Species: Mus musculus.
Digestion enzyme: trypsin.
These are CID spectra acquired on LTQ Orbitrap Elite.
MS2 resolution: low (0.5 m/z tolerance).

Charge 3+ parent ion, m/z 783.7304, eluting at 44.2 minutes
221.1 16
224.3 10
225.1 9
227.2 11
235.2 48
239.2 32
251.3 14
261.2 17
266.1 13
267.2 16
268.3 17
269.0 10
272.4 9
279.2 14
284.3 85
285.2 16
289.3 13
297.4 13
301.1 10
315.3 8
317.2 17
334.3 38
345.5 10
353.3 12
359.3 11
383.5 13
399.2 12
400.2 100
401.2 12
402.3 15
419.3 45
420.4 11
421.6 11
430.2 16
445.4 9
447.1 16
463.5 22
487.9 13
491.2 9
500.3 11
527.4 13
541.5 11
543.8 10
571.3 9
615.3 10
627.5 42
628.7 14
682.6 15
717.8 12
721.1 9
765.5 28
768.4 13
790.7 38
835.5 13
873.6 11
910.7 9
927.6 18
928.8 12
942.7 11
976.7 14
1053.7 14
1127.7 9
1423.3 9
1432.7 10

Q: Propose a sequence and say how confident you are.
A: LGLYPHIDANQAEHYGGIPQR [0.99]

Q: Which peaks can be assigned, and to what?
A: 284.3: b3, 400.2: y3, 401.2: y3 isotope, 419.3: y11+++ or a4, 627.5: y6, 721.1: y13++, 790.7: y7, 927.6: y8, 928.8: y8 isotope, 1127.7: y10

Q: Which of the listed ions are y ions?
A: y3, y6, y7, y8, y10 and y13.

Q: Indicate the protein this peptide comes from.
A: Hyaluronidase PH-20 (Spam1, P48794), residues 96 to 116.

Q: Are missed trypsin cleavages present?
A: None.